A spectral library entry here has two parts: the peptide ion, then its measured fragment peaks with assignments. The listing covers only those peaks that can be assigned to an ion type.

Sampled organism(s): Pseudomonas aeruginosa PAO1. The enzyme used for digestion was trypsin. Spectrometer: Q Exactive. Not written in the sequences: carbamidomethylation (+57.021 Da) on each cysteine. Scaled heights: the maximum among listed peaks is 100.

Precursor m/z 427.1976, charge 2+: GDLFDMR
158.092 5 y1-17
173.056 3 b2
175.119 31 y1
268.128 3 b3-18
289.132 6 y2-17
306.159 100 y2
421.186 25 y3
568.256 28 y4
681.339 13 y5
Confidence: very high, 99%

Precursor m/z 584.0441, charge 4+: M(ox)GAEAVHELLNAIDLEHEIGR
175.119 27 y1
177.068 13 a2
186.087 13 int(NA)
201.123 17 int(ID-28)
205.064 13 b2
212.102 14 b3-64
228.133 21 int(LN)
229.117 13 int(ID)
232.140 27 y2
267.109 32 int(HE)
299.171 15 int(LNA)
306.166 75 y5^2+
345.224 67 y3
361.682 18 y6-18^2+
474.266 67 y4
484.748 19 y8^2+
511.251 31 b6-64
541.285 18 y9^2+
586.980 25 y15^3+
611.322 84 y5
690.363 21 y12^2+
740.369 60 y6
853.453 30 y7
968.482 100 y8
1266.648 27 y11
Confidence: very high, 99%